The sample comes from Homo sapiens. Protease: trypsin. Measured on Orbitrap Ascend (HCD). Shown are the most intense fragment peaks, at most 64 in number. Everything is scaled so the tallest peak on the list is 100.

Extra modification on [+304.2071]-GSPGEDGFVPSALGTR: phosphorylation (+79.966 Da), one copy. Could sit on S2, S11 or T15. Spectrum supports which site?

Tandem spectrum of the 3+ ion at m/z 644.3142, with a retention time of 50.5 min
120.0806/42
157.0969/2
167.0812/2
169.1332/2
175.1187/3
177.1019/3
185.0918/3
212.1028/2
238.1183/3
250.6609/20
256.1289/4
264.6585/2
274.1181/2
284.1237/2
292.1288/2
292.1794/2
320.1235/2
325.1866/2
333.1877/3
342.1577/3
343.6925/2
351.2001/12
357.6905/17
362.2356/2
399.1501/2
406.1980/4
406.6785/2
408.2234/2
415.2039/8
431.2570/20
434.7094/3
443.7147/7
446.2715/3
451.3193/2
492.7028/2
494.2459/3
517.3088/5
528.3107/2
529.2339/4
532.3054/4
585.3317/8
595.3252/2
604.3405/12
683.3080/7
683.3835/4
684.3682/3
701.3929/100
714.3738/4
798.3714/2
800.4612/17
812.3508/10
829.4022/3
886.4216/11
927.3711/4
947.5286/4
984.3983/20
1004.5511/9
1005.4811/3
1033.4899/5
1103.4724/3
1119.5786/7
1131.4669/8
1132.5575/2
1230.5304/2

Checked against y7 at 701.3929, y8 at 800.4612 and b7 at 984.3983: S2 fits, no fit for S11. The ion evidence from y7 at 701.3929, y8 at 800.4612 and b7 at 984.3983 matches a modified S2 and not a modification on T15. S2 bears the modification, and the peptide is [+304.2071]-GS[+79.9663]PGEDGFVPSALGTR.

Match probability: 99%
Peak assignments: {"imm(F)": 120.0806, "internal-PS-28": 157.0969, "internal-PS-18": 167.0812, "y1": 175.1187, "internal-PS": 185.0918, "internal-PSA-18": 238.1183, "internal-PSA": 256.1289, "internal-PGE": 284.1237, "internal-DGF": 320.1235, "y3": 333.1877, "y7^2": 351.2001, "b1": 362.2356, "internal-PGED": 399.1501, "b2-98": 431.2570, "y4": 446.2715, "y5": 517.3088, "b3-98": 528.3107, "b2": 529.2339, "b4-98": 585.3317, "y6": 604.3405, "b4": 683.3080, "y7-18": 683.3835, "y7-17": 684.3682, "y7": 701.3929, "b5-98": 714.3738, "y8": 800.4612, "b5": 812.3508, "b6-98": 829.4022, "b7-98": 886.4216, "b6": 927.3711, "y9": 947.5286, "b7": 984.3983, "y10": 1004.5511, "b8-98": 1033.4899, "a8": 1103.4724, "y11": 1119.5786, "b8": 1131.4669, "b9-98": 1132.5575, "b9": 1230.5304}